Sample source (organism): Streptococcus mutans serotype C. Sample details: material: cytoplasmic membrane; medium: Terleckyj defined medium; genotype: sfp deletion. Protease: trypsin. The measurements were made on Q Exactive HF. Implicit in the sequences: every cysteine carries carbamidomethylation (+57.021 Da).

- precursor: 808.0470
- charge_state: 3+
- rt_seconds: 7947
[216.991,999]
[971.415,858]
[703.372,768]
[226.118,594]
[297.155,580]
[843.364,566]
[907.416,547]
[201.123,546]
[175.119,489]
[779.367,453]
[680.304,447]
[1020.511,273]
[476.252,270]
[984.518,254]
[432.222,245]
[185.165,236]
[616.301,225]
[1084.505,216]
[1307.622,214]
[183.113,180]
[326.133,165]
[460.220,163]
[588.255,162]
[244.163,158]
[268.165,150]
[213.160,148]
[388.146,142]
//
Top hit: EVDFFSIGTNDLIQYTM[Oxidation]AADR
Confidence: fairly high, 90%
Next best: none in contention
Calculated monoisotopic mass: 2421.1158 Da; Precursor mass error: +1.4 ppm; Protein: Phosphoenolpyruvate-protein phosphotransferase (ptsI, P45595); Order taken from the database: E1-L12, T16-M17, A18-D20
Peak annotations: 175.12 is y1 +R, 432.22 is y4 +AAD, 680.30 is y6 +TM[Oxidation], 843.36 is y7 +Y, 971.42 is y8 +Q, 1084.51 is y9 +I, 616.30 is y6-CH4SO, 779.37 is y7-CH4SO, 1020.51 is y9-CH4SO, 326.13 is b3-H2O, 201.12 is a2, 388.15 is internal GTND